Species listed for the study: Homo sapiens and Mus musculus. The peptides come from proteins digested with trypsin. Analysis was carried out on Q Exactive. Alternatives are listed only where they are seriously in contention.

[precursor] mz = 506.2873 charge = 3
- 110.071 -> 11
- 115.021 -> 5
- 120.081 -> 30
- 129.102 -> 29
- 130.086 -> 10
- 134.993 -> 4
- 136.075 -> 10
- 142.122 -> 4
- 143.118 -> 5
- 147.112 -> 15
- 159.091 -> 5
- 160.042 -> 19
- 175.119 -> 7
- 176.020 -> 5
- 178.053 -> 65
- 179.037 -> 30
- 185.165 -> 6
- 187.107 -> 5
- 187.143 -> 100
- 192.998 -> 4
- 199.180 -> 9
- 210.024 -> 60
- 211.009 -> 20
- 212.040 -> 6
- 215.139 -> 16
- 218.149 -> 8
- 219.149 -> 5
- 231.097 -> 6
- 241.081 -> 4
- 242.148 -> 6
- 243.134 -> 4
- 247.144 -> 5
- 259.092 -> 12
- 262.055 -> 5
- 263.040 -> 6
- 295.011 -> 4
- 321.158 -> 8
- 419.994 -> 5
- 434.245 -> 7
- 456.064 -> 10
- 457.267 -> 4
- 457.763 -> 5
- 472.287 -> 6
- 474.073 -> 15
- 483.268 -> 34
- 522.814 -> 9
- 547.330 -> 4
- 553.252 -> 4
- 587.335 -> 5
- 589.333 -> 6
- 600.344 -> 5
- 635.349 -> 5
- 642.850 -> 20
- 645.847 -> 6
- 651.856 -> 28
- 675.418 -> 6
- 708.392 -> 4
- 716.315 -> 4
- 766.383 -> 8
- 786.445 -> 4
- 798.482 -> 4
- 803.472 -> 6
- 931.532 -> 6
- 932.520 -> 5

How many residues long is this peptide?
Its length is 13 residues.

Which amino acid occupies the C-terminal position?
The residue is lysine (K).

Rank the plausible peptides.
TIEELQQKILCAK
Certainty: 99%
Alternative assignments: -

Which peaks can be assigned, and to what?
y1-18 129.10, y1-17 130.09, y1 147.11, a2 187.14, b2 215.14, y2 218.15, y3 321.16, y4 434.25, y8-17^2 457.76, y9^2 522.81, y5 547.33, y10^2 587.34, y11-18^2 642.85, y11^2 651.86, y6 675.42, y12^2 708.39, y7-17 786.45, y7 803.47, y8 931.53

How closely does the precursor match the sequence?
Expected m/z 506.2850; deviation +4.6 ppm.

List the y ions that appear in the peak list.
y1, y2, y3, y4, y5, y6, y7, y8, y9, y10, y11 and y12.